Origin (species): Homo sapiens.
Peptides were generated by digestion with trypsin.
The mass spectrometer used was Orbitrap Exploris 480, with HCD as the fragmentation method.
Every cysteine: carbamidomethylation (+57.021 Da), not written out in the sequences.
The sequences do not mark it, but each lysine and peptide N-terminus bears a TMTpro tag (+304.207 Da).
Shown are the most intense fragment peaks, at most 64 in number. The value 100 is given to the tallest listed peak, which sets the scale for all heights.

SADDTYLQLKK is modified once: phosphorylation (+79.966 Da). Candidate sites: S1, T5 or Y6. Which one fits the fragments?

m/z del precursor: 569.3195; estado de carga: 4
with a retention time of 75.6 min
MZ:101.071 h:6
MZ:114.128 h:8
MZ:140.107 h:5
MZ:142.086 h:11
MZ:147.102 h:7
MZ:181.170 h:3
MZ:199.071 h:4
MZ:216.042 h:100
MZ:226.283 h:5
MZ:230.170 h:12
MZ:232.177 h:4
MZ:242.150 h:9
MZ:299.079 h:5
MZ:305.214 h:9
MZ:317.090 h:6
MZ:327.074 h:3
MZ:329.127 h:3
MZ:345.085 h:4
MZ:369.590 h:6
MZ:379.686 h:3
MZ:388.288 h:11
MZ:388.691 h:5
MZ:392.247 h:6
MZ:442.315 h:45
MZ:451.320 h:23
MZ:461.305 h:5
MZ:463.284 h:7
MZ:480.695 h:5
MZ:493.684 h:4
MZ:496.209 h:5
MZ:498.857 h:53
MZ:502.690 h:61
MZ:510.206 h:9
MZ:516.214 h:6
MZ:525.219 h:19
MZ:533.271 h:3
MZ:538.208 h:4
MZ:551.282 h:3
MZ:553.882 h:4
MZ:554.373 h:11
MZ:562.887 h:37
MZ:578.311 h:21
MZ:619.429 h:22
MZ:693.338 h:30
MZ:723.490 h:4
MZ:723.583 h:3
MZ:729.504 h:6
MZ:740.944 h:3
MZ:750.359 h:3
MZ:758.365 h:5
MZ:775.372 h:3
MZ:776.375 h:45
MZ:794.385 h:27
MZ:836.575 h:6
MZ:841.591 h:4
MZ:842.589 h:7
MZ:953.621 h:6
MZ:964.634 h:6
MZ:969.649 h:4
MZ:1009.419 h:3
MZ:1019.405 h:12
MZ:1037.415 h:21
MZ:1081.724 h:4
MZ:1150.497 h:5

Placement on Y6 fits y6²⁺ at 740.944 and b5 at 794.385; placement on T5 does not. The evidence from b3 at 578.311, b4 at 693.338 and b5 at 794.385 fits Y6 and not S1. Y6 is the site: SADDTY[+79.9663]LQLKK.

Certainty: near certain, 99%
Peak identities: 101.071 = imm. Q, 216.042 = imm. Y(ph), 242.150 = int. LQ, 305.214 = whole tag, 317.090 = int. TY[+79.9663]-CO, 327.074 = int. TY[+79.9663]-H2O, 345.085 = int. TY[+79.9663], 392.247 = b1, 442.315 = y2²⁺, 451.320 = y1, 463.284 = b2, 498.857 = y3²⁺, 554.373 = y4-NH3²⁺, 562.887 = y4²⁺, 578.311 = b3, 619.429 = y5²⁺, 693.338 = b4, 740.944 = y6²⁺, 776.375 = b5-H2O, 794.385 = b5, 1009.419 = a6, 1019.405 = b6-H2O, 1037.415 = b6, 1150.497 = b7